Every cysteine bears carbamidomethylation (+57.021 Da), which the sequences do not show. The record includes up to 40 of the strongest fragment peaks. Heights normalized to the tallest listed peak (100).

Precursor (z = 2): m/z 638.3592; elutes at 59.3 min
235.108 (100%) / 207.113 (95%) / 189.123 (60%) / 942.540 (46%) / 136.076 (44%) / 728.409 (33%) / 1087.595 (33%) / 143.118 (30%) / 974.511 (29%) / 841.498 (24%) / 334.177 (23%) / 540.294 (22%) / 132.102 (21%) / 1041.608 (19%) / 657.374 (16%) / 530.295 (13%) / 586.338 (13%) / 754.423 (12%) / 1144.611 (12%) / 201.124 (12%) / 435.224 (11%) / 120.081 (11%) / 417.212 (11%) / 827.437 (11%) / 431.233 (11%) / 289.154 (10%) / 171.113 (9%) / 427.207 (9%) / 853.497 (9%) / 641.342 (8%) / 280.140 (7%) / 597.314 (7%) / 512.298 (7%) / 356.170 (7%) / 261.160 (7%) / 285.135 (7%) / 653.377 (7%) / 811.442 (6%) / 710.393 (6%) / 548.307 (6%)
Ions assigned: {"132.102": "y1", "189.123": "y2", "586.338": "y5", "657.374": "y6", "728.409": "y7", "841.498": "y8", "942.540": "y9", "1041.608": "y10", "235.108": "b2", "334.177": "b3", "435.224": "b4", "548.307": "b5", "827.437": "b8", "974.511": "b9", "1087.595": "b10", "1144.611": "b11", "171.113": "y2-H2O", "512.298": "y10-H2O++", "417.212": "b4-H2O", "530.295": "b5-H2O", "207.113": "a2", "201.124": "VT internal", "261.160": "FL internal", "280.140": "AAH internal", "285.135": "HF internal", "356.170": "AHF internal", "427.207": "AAHF internal", "120.081": "imm(F)", "136.076": "imm(Y)"}
Assignment: AYVTLAAHFLGL 0.99
PTMs: none | Share of listed intensity explained: 84% | Bonds covered: 10 of 11 | Taxon: Homo sapiens

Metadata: This sample is of Homo sapiens origin. The fragmentation method was HCD.